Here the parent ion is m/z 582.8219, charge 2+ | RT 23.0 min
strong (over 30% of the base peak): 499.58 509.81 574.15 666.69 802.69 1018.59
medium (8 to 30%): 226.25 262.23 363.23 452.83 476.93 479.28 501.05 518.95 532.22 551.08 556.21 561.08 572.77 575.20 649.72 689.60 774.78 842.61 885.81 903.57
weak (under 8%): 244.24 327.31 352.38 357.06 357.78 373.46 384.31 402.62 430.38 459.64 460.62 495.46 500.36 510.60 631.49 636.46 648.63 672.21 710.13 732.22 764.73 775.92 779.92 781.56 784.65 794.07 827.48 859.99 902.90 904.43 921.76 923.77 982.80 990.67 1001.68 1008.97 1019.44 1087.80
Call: RKVDW(kyn)LTDK (confidence 90%)
Intensity explained: 56% | Bonds covered: 6 of 8 | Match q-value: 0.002 | Order not shown by the fragments: R1-V3
Assigned peaks:
  244.24 y2-H2O
  262.23 y2
  363.23 y3
  384.31 b3
  499.58 b4
  509.81 b8++
  574.15 parent-H2O++
  666.69 y5
  689.60 b5
  781.56 y6
  784.65 b6-H2O
  802.69 b6
  885.81 b7-H2O
  903.57 b7
  904.43 b7 13C
  1001.68 b8-NH3
  1018.59 b8
  1019.44 b8 13C

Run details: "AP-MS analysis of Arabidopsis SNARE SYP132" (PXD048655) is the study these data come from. The sample comes from Arabidopsis thaliana. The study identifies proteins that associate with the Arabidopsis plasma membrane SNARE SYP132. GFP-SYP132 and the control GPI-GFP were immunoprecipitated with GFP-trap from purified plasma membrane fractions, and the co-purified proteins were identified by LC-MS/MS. Recorded for this sample: material: plasma membrane fraction, GFP-trap co-immunoprecipitate. Cleaved with trypsin. Fragment spectra were generated by CID and measured on LTQ Orbitrap Elite. Expect fragment mass errors of up to 0.5 m/z.